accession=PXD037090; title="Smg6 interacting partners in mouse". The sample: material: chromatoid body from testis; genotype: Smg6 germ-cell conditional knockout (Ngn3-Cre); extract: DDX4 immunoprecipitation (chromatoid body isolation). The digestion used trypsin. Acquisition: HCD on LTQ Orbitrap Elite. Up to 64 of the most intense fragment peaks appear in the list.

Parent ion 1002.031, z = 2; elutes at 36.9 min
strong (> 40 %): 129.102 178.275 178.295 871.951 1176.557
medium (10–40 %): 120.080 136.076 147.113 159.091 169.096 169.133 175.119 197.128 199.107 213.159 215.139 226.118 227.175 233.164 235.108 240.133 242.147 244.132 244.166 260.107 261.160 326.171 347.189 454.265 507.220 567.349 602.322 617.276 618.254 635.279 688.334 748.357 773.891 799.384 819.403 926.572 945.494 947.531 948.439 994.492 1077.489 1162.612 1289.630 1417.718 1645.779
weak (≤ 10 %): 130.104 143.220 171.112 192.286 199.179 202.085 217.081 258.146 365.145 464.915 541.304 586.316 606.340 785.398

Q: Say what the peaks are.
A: y1 +K 147.113; y3 +AE 347.189; y4 +C[+57.0215] 507.220; y5 +Q 635.279; y6 +I 748.357; y7 +A 819.403; y8 +E 948.439; y9 +E 1077.489; y10 +V 1176.557; y11 +L 1289.630; y12 +K 1417.718; y13++ +E 773.891; y15++ +PV 871.951; y16++ +F 945.494; b2 +IF 261.160; b5 +PVE 586.316; b8 +KLV 926.572; y1-H2O 129.102; y2-H2O 258.146; y5-H2O 617.276; y5-NH3 618.254; a2 233.164; internal PV-CO 169.133; internal PV 197.128; internal LV 213.159; internal IQ 242.147; internal PVE 326.171; internal PVEK 454.265; internal PVEKL 567.349; immonium F 120.080; y1-H2O isotope 130.104

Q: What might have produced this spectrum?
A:
#1 IFPVEKLVEEAIQC[+57.0215]AEK, very high

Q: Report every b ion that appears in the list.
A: b2, b5 and b8.